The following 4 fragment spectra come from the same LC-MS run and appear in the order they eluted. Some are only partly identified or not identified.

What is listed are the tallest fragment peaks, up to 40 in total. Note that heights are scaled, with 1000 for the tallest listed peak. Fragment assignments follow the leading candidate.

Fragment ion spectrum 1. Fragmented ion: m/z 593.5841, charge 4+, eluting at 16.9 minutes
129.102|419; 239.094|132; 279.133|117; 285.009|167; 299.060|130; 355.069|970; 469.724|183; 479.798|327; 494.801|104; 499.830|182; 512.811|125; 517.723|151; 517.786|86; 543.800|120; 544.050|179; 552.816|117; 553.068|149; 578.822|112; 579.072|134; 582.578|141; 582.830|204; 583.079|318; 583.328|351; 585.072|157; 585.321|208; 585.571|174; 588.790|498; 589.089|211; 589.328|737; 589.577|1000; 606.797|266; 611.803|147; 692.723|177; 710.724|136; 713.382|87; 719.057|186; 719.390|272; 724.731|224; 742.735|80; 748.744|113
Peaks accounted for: [(279.133, "y2 +PY"), (719.390, "y6"), (724.731, "y17^3"), (543.800, "y17^4"), (512.811, "b8^2"), (589.089, "p-H2O^4"), (589.328, "p-NH3^4"), (544.050, "y17^4+i"), (589.577, "p-NH3^4+i")]
Likeliest peptide: KAPKMRRRTYRAHGRINPY (60%) or other (40%)

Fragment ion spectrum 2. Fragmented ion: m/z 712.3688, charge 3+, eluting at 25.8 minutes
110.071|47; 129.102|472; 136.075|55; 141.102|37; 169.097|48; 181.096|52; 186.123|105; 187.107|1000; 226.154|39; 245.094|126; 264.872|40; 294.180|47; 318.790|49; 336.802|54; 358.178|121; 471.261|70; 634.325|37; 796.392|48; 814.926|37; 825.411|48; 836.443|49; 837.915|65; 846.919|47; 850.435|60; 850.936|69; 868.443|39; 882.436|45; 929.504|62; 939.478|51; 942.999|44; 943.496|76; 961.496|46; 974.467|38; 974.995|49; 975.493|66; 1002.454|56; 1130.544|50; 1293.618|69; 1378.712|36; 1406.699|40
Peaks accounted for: [(187.107, "y2 +PA"), (975.493, "y19^2"), (186.123, "b2 +GK"), (939.478, "b18^2"), (974.995, "b19^2 +A"), (169.097, "b2-NH3"), (358.178, "int. PM[+15.9949]I"), (471.261, "int. PM[+15.9949]II"), (634.325, "int. PM[+15.9949]IIY"), (136.075, "Imm-Y")]
Likeliest peptide: GKPM[+15.9949]IIYKGGTSREGGQTAPA (60%) or other (40%)

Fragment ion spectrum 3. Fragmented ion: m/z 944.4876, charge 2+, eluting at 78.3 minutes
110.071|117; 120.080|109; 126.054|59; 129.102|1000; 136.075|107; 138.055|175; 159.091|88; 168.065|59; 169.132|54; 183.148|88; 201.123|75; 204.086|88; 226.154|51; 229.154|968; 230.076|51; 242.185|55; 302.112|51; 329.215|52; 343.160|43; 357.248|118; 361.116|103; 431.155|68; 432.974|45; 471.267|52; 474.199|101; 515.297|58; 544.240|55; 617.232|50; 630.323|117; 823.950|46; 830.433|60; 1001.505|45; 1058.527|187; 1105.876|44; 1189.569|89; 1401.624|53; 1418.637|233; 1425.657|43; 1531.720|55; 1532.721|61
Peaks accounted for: [(229.154, "y2 +PI"), (357.248, "y3 +K"), (830.433, "y7"), (329.215, "b3 +KTV"), (515.297, "b4 +W"), (630.323, "b5 +D"), (1058.527, "b8 +WEL"), (1189.569, "b9 +M"), (1418.637, "b11 +ND"), (1531.720, "b12 +I"), (201.123, "int. TV"), (226.154, "int. KP"), (230.076, "int. ND"), (242.185, "int. IK"), (302.112, "int. WD"), (343.160, "int. NDI"), (361.116, "int. MND"), (431.155, "int. DWE"), (474.199, "int. LMND"), (544.240, "int. DWEL"), (617.232, "int. WDWE"), (159.091, "Imm-W"), (1532.721, "b12+i")]
Likeliest peptide: KTVWDWELMNDIKPI (99%)
Calculated monoisotopic mass: 1886.9601 Da
Share of listed intensity explained: 56%

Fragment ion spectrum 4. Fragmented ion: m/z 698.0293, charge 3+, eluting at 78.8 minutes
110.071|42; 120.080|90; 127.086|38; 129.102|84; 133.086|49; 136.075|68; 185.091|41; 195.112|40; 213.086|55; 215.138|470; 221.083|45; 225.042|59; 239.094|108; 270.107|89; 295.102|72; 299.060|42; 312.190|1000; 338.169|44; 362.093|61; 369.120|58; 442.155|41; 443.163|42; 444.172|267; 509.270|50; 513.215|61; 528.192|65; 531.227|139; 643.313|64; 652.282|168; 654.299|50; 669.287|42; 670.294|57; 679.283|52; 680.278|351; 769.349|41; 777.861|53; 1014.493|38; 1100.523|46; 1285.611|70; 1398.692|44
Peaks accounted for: [(215.138, "y2 +PV"), (312.190, "y3 +P"), (270.107, "b3 +GPD"), (777.861, "b15^2"), (769.349, "b15-NH3^2"), (127.086, "a2"), (185.091, "int. PS"), (195.112, "int. PP"), (213.086, "int. PD"), (120.080, "Imm-F")]
Likeliest peptide: GPDPSSPAFRIEDANLIPPV (60%) or other (40%)

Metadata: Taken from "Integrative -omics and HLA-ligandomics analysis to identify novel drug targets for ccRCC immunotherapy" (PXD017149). Material from Homo sapiens was analysed. Recorded for this sample: material: tumor tissue; clinical group: clear cell renal cell carcinoma; extract: HLA class II peptides (Tü39 and L243 immunoprecipitation). There was no protease digestion in this experiment. Run on LTQ Orbitrap, fragmented with HCD.